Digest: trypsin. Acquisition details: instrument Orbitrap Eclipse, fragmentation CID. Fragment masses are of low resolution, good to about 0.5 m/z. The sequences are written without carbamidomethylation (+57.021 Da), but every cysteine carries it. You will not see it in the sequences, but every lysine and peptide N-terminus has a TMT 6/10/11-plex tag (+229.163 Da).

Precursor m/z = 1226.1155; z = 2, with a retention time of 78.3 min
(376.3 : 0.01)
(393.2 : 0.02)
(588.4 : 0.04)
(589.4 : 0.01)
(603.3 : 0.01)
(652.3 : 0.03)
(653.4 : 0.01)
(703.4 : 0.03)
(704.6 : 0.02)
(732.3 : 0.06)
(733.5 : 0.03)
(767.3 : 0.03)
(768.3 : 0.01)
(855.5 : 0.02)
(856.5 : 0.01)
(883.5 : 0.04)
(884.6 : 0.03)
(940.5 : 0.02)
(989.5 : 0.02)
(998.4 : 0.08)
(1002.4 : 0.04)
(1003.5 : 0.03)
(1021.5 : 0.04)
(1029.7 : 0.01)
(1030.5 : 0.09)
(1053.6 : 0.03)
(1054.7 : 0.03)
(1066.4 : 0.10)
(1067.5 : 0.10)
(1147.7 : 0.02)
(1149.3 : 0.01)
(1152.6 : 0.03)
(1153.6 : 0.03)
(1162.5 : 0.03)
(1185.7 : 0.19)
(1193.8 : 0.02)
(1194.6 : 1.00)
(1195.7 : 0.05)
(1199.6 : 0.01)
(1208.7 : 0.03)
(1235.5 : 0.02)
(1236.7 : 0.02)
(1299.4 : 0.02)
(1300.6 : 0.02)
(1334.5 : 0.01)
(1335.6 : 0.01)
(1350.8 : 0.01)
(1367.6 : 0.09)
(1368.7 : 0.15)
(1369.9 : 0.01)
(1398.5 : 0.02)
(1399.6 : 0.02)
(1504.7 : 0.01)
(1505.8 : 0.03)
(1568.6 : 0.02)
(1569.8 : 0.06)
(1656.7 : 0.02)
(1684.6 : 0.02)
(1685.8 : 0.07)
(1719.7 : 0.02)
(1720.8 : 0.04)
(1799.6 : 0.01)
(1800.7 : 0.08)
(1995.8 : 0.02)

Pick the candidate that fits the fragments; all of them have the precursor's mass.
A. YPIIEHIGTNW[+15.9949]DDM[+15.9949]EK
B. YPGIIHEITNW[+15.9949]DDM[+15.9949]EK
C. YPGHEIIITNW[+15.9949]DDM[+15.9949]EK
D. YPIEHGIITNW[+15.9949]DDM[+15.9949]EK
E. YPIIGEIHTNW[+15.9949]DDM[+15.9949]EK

Answer D: YPIEHGIITNW[+15.9949]DDM[+15.9949]EK.

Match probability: 0.90
Annotated peaks: y1 at 376.3, y3 at 652.3, y4 at 767.3, y15++ at 1030.5, b4 at 732.3, b8 at 1152.6, b10 at 1367.6, b11 at 1569.8, b12 at 1684.6, y6-H2O at 1066.4, b7-H2O at 1021.5, a12 at 1656.7, y3 isotope at 653.4, b4 isotope at 733.5, y4 isotope at 768.3